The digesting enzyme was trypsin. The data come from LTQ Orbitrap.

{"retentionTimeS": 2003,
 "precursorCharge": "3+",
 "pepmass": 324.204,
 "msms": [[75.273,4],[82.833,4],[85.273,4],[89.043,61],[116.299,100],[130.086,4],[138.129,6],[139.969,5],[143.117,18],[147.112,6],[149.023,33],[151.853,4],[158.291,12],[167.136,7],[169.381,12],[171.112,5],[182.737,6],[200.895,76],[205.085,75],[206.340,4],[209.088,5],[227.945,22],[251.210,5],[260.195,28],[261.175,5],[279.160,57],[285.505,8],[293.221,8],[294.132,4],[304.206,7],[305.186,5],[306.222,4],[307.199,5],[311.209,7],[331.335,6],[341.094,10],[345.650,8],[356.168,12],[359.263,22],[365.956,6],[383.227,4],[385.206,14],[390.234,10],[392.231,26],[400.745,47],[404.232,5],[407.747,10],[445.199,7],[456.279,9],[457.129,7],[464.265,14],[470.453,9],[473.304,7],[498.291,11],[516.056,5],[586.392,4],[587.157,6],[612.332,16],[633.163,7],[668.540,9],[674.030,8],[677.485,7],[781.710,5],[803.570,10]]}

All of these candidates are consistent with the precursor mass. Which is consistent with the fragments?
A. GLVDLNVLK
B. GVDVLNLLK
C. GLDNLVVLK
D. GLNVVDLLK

The peptide is GLVDLNVLK (A). Matched b and y ions per candidate: 10 for A, 3 for B, 6 for C and 4 for D.

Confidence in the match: almost certain
Peak identities: 147.112 y1, 260.195 y2, 359.263 y3, 473.304 y4, 586.392 y5, 400.745 y7++, 171.112 b2, 385.206 b4, 498.291 b5, 612.332 b6, 130.086 y1-NH3, 456.279 y4-NH3, 392.231 y7-NH3++, 143.117 a2